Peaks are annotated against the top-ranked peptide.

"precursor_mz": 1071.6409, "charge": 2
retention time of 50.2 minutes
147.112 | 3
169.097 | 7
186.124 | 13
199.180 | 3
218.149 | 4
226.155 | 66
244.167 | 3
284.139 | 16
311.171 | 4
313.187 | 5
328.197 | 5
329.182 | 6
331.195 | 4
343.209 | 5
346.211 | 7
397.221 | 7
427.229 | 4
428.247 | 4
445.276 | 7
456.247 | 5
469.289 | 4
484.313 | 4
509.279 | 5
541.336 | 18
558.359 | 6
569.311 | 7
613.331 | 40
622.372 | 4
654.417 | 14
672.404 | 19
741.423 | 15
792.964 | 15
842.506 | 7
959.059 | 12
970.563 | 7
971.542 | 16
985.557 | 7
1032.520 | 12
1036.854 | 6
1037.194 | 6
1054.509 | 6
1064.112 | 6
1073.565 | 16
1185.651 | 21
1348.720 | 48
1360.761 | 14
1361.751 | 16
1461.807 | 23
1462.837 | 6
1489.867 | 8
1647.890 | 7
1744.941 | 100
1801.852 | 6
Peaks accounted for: y1 = 147.11; y2 = 218.15; y3 = 346.21; y4 = 445.28; y5 = 558.36; y6 = 672.40; y8 = 842.51; y9 = 970.56; y12 = 1360.76; b4 = 541.34; b5 = 654.42; b13^2 = 792.96; y3-H2O = 328.20; y3-NH3 = 329.18; y4-NH3 = 428.25
Candidate: (+57.02)-LIKEIKNYIQGINLVQAK, fair, 65% / LIK(+57.02)EIKNYIQGINLVQAK, speculative, 5%
Observed mass: 2141.267 Da

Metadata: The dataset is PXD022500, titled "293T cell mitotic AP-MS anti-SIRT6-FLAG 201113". In terms of species, the sample is from Homo sapiens. Sample details: strain: HEK293T; material: cells; treatment: paclitaxel (mitotic arrest); time: mitosis; medium: DMEM with 10% fetal bovine serum; extract: anti-FLAG immunoprecipitation, in-gel digest. Cleaved with trypsin. Instrument used: Q Exactive HF. Fragmentation used: HCD.